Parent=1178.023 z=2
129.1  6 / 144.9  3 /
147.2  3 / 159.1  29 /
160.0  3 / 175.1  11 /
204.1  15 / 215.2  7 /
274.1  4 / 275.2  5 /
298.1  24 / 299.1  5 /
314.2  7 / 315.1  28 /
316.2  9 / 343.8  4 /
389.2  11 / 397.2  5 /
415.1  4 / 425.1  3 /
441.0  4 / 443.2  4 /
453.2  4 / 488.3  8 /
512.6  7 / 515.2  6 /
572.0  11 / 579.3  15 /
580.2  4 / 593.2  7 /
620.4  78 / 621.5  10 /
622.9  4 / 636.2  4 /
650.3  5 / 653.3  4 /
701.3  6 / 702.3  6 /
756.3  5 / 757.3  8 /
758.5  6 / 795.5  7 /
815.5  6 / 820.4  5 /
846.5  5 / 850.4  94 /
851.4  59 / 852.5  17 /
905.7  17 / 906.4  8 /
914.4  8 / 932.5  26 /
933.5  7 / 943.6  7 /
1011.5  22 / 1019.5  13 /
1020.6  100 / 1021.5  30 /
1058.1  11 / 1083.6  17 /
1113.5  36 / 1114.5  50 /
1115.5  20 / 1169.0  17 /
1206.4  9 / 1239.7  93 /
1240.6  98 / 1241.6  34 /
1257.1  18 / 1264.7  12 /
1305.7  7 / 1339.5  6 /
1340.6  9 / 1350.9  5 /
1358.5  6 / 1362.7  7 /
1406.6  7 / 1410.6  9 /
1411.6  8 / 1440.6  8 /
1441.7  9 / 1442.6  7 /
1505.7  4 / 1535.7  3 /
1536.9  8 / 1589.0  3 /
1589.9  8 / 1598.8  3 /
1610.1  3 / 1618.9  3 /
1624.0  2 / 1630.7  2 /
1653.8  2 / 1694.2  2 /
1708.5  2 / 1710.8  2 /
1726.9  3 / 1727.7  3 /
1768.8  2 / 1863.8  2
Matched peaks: 147.2 y1 +K; 275.2 y2 +K; 389.2 y3 +N; 488.3 y4 +V; 701.3 y6 +NV; 932.5 y9 +SSG; 1339.5 y12 +YED; 1726.9 y15 +EEE; 1020.6 y18++ +PDT; 315.1 b2 +WQ; 757.3 b6; 1653.8 b14; 129.1 y1-H2O; 905.7 y16-H2O++; 1011.5 y18-H2O++; 298.1 b2-NH3; 933.5 y9 13C
Interpretation: WQPDTEEEYEDSSGNVVNKK with an M+1 precursor
Match confidence: moderate

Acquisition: Peptides were produced with trypsin as the protease. The measurements used Orbitrap Fusion as the mass spectrometer and HCD for fragmentation. Low-resolution MS/MS; allow 0.5 m/z on fragment masses.